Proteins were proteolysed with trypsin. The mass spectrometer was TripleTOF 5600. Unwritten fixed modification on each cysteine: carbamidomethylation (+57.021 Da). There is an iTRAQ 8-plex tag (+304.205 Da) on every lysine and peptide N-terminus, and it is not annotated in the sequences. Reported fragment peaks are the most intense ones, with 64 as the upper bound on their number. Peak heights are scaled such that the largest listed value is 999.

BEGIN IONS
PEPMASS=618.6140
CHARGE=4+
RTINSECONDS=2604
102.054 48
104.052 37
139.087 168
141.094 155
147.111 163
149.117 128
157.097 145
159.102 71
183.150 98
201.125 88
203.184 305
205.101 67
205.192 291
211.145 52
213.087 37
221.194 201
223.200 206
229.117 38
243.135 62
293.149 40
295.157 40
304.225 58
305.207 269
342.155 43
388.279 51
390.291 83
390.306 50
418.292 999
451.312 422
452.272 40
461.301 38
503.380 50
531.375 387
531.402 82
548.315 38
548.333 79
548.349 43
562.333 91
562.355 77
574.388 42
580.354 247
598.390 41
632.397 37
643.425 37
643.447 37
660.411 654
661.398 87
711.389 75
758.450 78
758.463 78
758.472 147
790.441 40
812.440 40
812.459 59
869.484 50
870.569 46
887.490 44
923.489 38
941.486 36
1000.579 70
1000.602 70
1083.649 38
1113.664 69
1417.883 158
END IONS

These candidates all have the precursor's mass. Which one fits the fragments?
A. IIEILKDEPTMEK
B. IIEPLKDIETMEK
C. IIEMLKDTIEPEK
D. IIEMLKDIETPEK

B - IIEPLKDIETMEK.

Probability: 99%
Peaks accounted for: 102.054 imm. E | 104.052 imm. M | 229.117 internal DI | 305.207 intact tag | 390.306 a1 | 418.292 b1 | 451.312 y1 | 503.380 a2 | 531.375 b2 | 562.355 y2-H2O | 580.354 y2 | 643.425 b6-NH3++ | 660.411 b3 | 711.389 y3 | 758.463 internal PLKD | 812.440 y4 | 923.489 y5-H2O | 941.486 y5 | 1417.883 b7